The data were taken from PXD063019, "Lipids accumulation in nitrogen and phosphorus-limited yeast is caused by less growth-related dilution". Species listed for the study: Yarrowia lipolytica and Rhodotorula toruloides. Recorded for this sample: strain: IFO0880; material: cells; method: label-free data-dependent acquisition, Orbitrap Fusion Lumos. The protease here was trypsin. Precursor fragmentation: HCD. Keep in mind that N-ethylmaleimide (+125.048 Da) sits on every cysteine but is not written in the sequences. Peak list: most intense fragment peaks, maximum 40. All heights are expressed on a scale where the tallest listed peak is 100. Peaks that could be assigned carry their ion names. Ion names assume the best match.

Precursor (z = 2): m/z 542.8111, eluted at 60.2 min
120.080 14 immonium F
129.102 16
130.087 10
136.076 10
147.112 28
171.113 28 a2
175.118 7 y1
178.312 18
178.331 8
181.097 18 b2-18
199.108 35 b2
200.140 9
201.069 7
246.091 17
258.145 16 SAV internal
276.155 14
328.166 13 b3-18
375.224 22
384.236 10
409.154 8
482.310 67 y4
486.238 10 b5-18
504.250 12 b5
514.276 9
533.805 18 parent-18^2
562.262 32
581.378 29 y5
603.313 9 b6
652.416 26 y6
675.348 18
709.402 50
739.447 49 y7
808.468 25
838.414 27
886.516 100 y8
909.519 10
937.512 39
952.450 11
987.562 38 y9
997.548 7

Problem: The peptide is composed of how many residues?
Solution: 10 amino acid residues.

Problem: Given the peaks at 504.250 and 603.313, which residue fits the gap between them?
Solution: The spacing of 99.063 matches valine (V), whose residue mass is 99.068.

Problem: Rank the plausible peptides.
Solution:
#1 PTFSAVPLPR (99%)

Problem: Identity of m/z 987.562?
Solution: m/z 987.562, ion y9, the last 9 residues (TFSAVPLPR), charge 1+.

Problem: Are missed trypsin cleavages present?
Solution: Missed sites: 0.

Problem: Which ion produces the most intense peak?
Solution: The ion y8 accounts for m/z 886.516: the last 8 residues (FSAVPLPR), charge 1+.